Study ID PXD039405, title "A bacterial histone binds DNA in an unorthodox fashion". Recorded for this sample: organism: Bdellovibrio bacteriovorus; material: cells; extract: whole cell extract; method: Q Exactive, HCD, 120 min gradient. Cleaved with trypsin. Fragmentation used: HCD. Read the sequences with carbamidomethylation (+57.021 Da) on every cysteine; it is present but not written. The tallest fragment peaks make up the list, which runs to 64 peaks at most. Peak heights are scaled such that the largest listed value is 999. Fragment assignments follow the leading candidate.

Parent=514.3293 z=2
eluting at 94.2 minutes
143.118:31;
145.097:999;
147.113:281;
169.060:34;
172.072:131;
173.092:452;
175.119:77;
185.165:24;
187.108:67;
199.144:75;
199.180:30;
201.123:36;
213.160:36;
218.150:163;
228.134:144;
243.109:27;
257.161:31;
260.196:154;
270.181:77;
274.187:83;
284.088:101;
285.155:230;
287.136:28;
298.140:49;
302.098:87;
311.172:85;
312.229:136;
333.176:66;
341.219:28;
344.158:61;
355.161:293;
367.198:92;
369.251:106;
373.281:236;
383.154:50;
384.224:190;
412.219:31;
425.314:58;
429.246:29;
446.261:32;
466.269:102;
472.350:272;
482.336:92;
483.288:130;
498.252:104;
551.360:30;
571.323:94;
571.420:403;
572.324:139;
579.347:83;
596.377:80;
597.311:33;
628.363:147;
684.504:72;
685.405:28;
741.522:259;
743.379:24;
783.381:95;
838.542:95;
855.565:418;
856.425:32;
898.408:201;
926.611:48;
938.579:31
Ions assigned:
| m/z | ion |
|---|---|
| 145.097 | a2 |
| 147.113 | y1 |
| 172.072 | internal NG |
| 173.092 | b2 |
| 185.165 | internal IV-CO |
| 199.144 | internal VV |
| 213.160 | internal IV |
| 243.109 | internal ANG |
| 260.196 | y2 |
| 270.181 | internal GIV |
| 285.155 | internal NGI |
| 287.136 | b3 |
| 312.229 | internal IVV |
| 344.158 | b4 |
| 369.251 | internal GIVV |
| 373.281 | y3 |
| 384.224 | internal NGIV |
| 425.314 | internal IVVL |
| 472.350 | y4 |
| 571.420 | y5 |
| 684.504 | y6 |
| 741.522 | y7 |
| 838.542 | y8-NH3 |
| 855.565 | y8 |
| 926.611 | y9 |
Matches:
1. TANGIVVLIK (confidence 99%)
PTMs: none
Molecular formula: C47H86N12O13
Calculated mass: 1026.6437 Da
Error: +0.3 ppm
Intensity explained: 61%
Cleavages seen: 9 of 9
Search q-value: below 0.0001
Measured neutral mass: 1026.644 Da
Residues whose order the peaks leave open: none